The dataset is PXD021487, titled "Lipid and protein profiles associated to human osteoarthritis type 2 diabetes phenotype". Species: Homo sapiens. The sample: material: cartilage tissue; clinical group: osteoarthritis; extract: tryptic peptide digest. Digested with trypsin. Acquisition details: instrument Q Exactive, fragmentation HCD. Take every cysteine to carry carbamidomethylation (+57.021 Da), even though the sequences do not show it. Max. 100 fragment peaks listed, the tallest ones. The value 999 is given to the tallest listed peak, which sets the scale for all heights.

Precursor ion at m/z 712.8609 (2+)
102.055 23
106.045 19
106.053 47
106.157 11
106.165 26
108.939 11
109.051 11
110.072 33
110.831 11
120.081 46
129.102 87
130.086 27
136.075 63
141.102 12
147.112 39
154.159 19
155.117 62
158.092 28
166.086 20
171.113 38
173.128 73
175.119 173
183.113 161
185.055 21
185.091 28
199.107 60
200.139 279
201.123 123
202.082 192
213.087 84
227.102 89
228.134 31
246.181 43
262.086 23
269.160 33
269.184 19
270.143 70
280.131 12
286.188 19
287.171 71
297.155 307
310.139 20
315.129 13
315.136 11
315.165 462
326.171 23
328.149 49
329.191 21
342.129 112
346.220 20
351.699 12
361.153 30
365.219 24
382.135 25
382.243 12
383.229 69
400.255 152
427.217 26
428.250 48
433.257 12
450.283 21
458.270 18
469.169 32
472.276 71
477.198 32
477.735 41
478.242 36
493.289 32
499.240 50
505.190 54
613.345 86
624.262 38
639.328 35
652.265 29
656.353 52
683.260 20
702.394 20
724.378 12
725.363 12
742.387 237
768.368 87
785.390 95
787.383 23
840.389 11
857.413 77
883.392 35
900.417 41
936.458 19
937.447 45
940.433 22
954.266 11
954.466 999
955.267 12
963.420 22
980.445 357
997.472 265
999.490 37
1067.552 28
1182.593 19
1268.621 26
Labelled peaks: 175.119 [y1 +R]; 346.220 [y2 +K[Carbamyl]]; 493.289 [y3 +F]; 656.353 [y4 +Y]; 785.390 [y5 +E]; 900.417 [y6 +D]; 997.472 [y7 +P]; 499.240 [y7(2+)]; 201.123 [b2 +IS]; 315.165 [b3 +N]; 428.250 [b4 +I]; 158.092 [y1-NH3]; 329.191 [y2-NH3]; 639.328 [y4-NH3]; 768.368 [y5-NH3]; 883.392 [y6-NH3]; 980.445 [y7-NH3]; 183.113 [b2-H2O]; 297.155 [b3-H2O]; 173.128 [a2]; 287.171 [a3]; 400.255 [a4]; 326.171 [int. IPD]; 342.129 [int. PDE]; 505.190 [int. PDEY]; 652.265 [int. PDEYF]; 102.055 [immonium E]; 120.081 [immonium F]; 136.075 [immonium Y]
Proposed peptide: ISNIPDEYFK[Carbamyl]R, 60%; alternatively something else, 40%
Measured neutral mass: 1423.707 Da